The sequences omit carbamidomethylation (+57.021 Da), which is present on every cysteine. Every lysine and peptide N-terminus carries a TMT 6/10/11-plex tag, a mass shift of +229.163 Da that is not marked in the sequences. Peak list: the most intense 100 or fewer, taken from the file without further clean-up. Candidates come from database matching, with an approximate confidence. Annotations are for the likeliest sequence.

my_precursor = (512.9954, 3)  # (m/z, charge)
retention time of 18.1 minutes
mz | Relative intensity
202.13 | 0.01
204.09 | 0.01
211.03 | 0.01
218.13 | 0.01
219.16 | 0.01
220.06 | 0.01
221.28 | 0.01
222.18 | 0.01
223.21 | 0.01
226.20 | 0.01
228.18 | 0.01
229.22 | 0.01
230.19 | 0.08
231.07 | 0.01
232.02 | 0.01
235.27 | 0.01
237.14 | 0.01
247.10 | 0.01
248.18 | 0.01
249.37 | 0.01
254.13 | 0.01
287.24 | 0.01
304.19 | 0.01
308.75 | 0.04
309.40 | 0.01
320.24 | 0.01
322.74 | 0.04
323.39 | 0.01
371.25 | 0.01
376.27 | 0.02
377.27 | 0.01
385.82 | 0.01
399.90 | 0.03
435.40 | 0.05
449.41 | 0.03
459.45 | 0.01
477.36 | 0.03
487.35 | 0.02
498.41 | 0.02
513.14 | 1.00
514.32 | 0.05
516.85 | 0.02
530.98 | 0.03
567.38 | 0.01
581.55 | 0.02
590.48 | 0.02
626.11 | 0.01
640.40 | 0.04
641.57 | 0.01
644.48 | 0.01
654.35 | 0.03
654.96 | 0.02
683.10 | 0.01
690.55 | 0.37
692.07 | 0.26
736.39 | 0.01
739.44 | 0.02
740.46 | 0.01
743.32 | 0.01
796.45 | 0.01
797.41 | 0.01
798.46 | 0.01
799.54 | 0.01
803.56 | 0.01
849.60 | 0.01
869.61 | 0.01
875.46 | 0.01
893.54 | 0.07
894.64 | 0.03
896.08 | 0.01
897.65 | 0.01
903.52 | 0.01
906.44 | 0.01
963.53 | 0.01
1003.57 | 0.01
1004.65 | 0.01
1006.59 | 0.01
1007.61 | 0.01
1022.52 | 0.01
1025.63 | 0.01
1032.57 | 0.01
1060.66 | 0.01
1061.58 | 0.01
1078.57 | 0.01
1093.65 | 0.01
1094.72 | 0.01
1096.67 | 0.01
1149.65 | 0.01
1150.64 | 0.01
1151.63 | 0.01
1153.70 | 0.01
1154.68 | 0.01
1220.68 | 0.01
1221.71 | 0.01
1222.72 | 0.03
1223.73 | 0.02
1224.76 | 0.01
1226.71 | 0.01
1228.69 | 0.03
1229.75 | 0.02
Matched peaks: 376.27: y1; 477.36: y2; 640.40: y3; 739.44: y4; 796.45: y5; 893.54: y6; 626.11: y7++; 287.24: b1; 644.48: b2; 322.74: b2++; 399.90: b4++; 449.41: b5++; 530.98: b6++; 581.55: b7++; 459.45: y2-H2O; 377.27: y1 isotope; 641.57: y3 isotope; 740.46: y4 isotope; 797.41: y5 isotope; 894.64: y6 isotope
Possible sequences: {"GKPGVYTK": 0.99}
Modified residues: only the fixed ones | Formula: C63[13C]12H124N13[15N]3O17 | Intensity explained: 16% | Bonds covered: 7 of 7 | Precursor neutral mass: 1535.964 Da | Stretches of unproven order: none

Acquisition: Origin (species): Mus musculus. Proteolysis: trypsin. Source instrument: Orbitrap Eclipse. The fragment scans are low resolution (about ±0.5 m/z).